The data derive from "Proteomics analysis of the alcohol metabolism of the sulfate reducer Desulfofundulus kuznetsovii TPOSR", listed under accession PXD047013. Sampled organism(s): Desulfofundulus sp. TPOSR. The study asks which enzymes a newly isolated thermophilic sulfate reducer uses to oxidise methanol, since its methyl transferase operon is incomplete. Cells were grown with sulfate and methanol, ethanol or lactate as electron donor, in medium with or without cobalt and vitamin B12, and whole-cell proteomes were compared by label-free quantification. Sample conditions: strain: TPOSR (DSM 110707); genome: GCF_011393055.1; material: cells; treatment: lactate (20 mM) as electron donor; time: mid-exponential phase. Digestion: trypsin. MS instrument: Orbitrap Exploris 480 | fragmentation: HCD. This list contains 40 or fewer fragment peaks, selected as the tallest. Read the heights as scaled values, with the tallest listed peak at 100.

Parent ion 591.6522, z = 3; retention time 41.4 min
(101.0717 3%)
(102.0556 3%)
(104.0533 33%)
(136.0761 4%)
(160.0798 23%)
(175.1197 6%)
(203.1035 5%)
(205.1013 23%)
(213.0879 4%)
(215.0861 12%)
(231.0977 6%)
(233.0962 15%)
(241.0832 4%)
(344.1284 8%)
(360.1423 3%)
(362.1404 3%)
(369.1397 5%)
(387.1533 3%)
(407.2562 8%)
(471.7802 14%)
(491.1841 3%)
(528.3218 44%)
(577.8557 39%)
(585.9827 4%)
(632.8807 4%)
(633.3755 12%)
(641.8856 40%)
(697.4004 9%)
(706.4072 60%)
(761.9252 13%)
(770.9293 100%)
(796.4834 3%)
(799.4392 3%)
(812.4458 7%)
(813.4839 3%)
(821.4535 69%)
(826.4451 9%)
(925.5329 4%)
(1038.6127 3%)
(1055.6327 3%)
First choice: unknown